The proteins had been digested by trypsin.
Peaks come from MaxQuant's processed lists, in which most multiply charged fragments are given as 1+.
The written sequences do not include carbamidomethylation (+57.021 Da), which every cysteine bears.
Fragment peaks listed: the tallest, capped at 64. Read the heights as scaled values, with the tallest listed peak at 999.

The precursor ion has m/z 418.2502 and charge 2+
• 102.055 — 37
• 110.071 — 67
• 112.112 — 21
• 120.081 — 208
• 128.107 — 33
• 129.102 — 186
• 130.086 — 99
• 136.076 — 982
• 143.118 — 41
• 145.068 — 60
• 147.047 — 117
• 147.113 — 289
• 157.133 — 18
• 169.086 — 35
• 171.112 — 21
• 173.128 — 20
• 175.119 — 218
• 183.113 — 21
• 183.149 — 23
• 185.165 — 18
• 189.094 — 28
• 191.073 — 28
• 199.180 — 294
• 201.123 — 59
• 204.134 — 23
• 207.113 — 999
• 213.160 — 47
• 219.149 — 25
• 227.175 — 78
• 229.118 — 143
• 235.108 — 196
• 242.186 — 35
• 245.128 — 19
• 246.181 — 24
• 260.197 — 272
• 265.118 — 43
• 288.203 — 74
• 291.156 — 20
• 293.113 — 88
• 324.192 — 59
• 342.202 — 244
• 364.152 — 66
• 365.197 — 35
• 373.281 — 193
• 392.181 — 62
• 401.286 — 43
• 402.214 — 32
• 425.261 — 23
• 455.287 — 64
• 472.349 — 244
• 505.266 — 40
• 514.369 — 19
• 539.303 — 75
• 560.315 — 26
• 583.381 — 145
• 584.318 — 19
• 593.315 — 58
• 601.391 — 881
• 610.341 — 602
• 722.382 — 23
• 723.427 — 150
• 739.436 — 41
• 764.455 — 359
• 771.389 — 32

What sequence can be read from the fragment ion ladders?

Since the precursor at m/z 418.2502 has charge 2+, its neutral mass is 834.486 Da.

The y series is read from the C-terminus and starts from water plus a proton (19.018):
y1 147.113: +128.095 = K
y2 260.197: +113.084 = L/I
y3 373.281: +113.084 = L/I
y4 472.349: +99.068 = V
y5 601.391: +129.042 = E
y6 764.455: +163.064 = Y
Difference between MH+ and the last y ion: 71.04 = A

Take a proton (1.007) as the start and read the b series from the N-terminus:
b2 235.108: +234.101 = possibly A + Y, or F + S, or H + P (order not shown)
b3 364.152: +129.044 = E

Match = AYEVLLK, mass (calc.) = 834.485 Da. These steps cannot tell L from I.

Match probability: 99%
Peak annotations: 147.113 [y1] | 260.197 [y2] | 373.281 [y3] | 472.349 [y4] | 601.391 [y5] | 764.455 [y6] | 235.108 [b2] | 364.152 [b3] | 129.102 [y1-H2O] | 130.086 [y1-NH3] | 242.186 [y2-H2O] | 583.381 [y5-H2O] | 207.113 [a2] | 185.165 [VL-CO internal] | 199.180 [LL-CO internal] | 201.123 [EV-CO internal] | 213.160 [VL internal] | 227.175 [LL internal] | 229.118 [EV internal] | 265.118 [YE-CO internal] | 293.113 [YE internal] | 324.192 [EVL-H2O internal] | 342.202 [EVL internal] | 392.181 [YEV internal] | 455.287 [EVLL internal] | 505.266 [YEVL internal] | 102.055 [imm E] | 136.076 [imm Y]